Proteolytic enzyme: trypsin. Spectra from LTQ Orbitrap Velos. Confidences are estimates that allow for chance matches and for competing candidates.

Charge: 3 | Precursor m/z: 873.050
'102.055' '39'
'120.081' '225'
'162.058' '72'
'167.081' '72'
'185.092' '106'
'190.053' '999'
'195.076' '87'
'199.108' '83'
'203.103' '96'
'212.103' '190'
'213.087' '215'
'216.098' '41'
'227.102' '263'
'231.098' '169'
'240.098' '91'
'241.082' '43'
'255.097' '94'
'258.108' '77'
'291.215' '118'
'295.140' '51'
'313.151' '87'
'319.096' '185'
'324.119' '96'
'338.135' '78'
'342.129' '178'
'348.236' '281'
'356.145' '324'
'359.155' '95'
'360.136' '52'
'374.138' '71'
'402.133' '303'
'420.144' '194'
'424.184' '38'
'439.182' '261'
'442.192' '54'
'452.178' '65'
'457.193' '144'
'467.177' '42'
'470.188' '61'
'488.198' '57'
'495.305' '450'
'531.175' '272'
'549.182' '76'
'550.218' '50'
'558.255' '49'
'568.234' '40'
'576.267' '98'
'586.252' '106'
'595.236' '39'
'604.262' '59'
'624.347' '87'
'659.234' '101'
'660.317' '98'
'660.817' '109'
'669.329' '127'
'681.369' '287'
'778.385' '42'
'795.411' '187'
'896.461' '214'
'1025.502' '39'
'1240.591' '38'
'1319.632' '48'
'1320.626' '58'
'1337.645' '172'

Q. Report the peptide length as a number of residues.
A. Number of residues: 21.

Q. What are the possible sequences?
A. [Acetyl]-M[Oxidation]ETEQPEETFPNTETNGEFGK[iTRAQ4plex]
Conf.: almost certain
Competing matches: none in contention

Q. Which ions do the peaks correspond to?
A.
m/z 190.05: b1
m/z 495.31: y3
m/z 356.15: b3-CH4SO
m/z 402.13: b3-H2O
m/z 681.37: y5
m/z 348.24: y2
m/z 531.18: b4-H2O
m/z 227.10: int(PE)
m/z 120.08: imm(F)
m/z 213.09: int(ET-H2O)
m/z 896.46: y7
m/z 420.14: b3
m/z 212.10: int(PN)
m/z 795.41: y6
m/z 319.10: b2
m/z 1337.65: y11
m/z 231.10: int(ET)
m/z 457.19: int(PEET)
m/z 669.33: y11++
m/z 291.22: y1
m/z 660.82: y11-NH3++
m/z 659.23: b5-H2O
m/z 660.32: y11-H2O++
m/z 203.10: int(ET-CO)
m/z 359.16: int(TEQ)
m/z 255.10: b2-CH4SO
m/z 240.10: int(EQ-H2O)
m/z 313.15: int(PNT)
m/z 624.35: y4
m/z 199.11: int(PE-CO)
m/z 258.11: int(EQ)
m/z 549.18: b4
m/z 162.06: a1
m/z 604.26: int(PEETF)
m/z 1320.63: y11-NH3
m/z 488.20: int(ETEQ)
m/z 442.19: int(PNTE)
m/z 295.14: int(PNT-H2O)
m/z 1319.63: y11-H2O
m/z 778.39: y6-NH3
m/z 216.10: int(NT)
m/z 1025.50: y8
m/z 102.06: imm(E)
m/z 1240.59: y10

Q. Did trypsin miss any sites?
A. No missed cleavages.

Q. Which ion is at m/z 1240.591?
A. At m/z 1240.591: y10, corresponding to the last 10 residues (NTETNGEFGK), charge 1+.